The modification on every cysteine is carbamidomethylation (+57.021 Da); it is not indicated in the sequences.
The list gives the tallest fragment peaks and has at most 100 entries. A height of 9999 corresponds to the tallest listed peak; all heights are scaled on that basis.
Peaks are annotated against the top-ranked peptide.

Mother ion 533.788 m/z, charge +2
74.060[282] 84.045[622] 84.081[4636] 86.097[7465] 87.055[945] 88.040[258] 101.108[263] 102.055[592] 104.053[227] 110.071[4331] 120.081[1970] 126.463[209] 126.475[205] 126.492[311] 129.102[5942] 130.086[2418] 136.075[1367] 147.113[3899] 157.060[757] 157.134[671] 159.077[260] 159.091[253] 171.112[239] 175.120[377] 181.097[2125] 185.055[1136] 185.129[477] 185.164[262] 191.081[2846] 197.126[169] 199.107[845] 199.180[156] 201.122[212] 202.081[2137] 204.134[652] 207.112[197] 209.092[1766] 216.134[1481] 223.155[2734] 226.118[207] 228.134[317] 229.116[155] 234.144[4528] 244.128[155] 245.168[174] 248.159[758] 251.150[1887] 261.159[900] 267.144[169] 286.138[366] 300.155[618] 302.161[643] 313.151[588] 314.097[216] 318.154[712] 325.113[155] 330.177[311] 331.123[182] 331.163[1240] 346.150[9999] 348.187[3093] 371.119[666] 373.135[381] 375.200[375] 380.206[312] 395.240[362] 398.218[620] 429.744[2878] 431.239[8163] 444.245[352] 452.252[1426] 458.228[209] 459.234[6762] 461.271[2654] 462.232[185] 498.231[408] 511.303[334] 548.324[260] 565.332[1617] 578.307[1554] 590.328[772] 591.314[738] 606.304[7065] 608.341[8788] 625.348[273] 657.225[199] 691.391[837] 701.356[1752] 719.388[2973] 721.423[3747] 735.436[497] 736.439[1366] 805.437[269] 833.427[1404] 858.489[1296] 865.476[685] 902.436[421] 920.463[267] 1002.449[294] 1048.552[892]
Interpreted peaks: 346.150 b3 | 608.341 y5 | 431.239 a4 | 86.097 immonium L/I | 606.304 b5 | 459.234 b4 | 129.102 y1-H2O | 84.081 immonium K-NH3 | 234.144 y2 | 110.071 immonium H | 147.113 y1 | 721.423 y6 | 348.187 y3 | 719.388 b6 | 429.744 y7 2+ | 191.081 b2-H2O | 223.155 int HI-CO | 461.271 y4 | 130.086 y1-NH3 | 181.097 a2 | 120.081 immonium F | 251.150 int HI | 209.092 b2 | 578.307 a5 | 216.134 y2-H2O | 833.427 b7 | 858.489 y7 | 331.163 y3-NH3 | 87.055 immonium N | 261.159 int IF | 691.391 a6 | 590.328 y5-H2O | 591.314 y5-NH3 | 318.154 a3 | 84.045 a1 | 398.218 int HIF | 375.200 int FLN | 444.245 y4-NH3 | 511.303 int HIFL | 228.134 int LN | 330.177 y3-H2O | 805.437 a7 | 920.463 b8 | 101.108 immonium K | 462.232 int FLNS
Call: [-17.0265]-QPHIFLNSK - very strong, 99%
Chemical formula: C50H75N13O13; Intensity explained: 81%; Cleavages seen: 7 of 8; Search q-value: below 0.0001; Precursor neutral mass: 1065.561 Da; Order taken from the database: Q1-P2
Likely interfering peptide: SNEGILGFTK (2+), giving 202.081 b2 | 248.159 y2 | 331.123 b3 | 452.252 y4 | 565.332 y5 | 735.436 y7

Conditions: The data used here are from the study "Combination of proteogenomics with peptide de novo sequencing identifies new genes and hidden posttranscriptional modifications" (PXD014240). The specimen is from Sordaria macrospora. The sample: strain: R19027 (wild type); genotype: wild type; genome: PRJNA391581; material: mycelium; time: 7 days; medium: BMM liquid medium; method: trypsin digestion, pH 8. The sample was digested using trypsin.